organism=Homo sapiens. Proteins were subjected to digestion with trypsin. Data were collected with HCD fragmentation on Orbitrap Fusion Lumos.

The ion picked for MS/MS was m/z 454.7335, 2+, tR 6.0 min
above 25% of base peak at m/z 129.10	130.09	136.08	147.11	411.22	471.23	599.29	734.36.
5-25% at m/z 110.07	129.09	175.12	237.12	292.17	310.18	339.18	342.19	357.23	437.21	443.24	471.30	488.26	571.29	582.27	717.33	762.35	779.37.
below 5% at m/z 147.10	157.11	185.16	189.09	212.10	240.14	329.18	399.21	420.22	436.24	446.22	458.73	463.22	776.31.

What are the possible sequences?
RNAEQYK
Confidence: very likely, 90%

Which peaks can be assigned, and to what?
129.10 y1-H2O
136.08 imm Y
147.11 y1
599.29 b5
471.23 b4
734.36 a6
130.09 y1-NH3
310.18 y2
571.29 a5
762.35 b6
443.24 a4
342.19 b3
582.27 b5-NH3
292.17 y2-H2O
420.22 y3-H2O
446.22 p-NH3++

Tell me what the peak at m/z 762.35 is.
It is b6 at m/z 762.35: the first 6 residues (RNAEQY), charge 1+.

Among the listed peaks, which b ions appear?
b3, b4, b5 and b6.

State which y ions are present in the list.
y1 and y2.

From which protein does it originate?
Myosin-9 (MYH9, P35579), residues 1856 to 1862.